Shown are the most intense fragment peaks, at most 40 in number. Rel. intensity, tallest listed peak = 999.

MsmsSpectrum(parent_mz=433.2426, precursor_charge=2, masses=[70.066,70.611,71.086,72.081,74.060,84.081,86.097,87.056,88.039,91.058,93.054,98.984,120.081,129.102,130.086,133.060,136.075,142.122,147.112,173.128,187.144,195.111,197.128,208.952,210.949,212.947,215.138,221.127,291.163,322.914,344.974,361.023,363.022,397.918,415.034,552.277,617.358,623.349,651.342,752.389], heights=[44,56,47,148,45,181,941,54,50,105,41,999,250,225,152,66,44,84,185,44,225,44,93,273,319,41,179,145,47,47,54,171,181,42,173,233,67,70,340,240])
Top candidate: ITVGGFGSK
Reliability: near certain
PTMs: none
Chemical formula: C39H64N10O12
Error: +0.1 ppm
Explained intensity: 52%
Bonds covered: 5 of 8
Protein's organism: Flavobacterium johnsoniae
Neutral mass: 864.471 Da
Peak annotations:
72.081 → imm V
74.060 → imm T
84.081 → imm K-NH3
86.097 → imm L/I
120.081 → imm F
129.102 → y1-H2O
130.086 → y1-NH3
147.112 → y1
187.144 → a2
197.128 → b2-H2O
215.138 → b2
291.163 → y3
552.277 → y6
651.342 → y7
752.389 → y8

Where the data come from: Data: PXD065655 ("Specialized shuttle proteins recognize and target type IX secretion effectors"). The sample under study is from Flavobacterium johnsoniae. Conditions of this sample: strain: CJ1827 (streptomycin-resistant derivative of ATCC 17061); material: cell lysate; medium: Casitone Yeast Extract (CYE); extract: anti-GFP co-immunoprecipitation after DSSO cross-linking. Digestion of the proteins employed trypsin. Data were collected on Q Exactive Plus. The peak lists were processed by MaxQuant, which moves fragments of known charge to their 1+ m/z.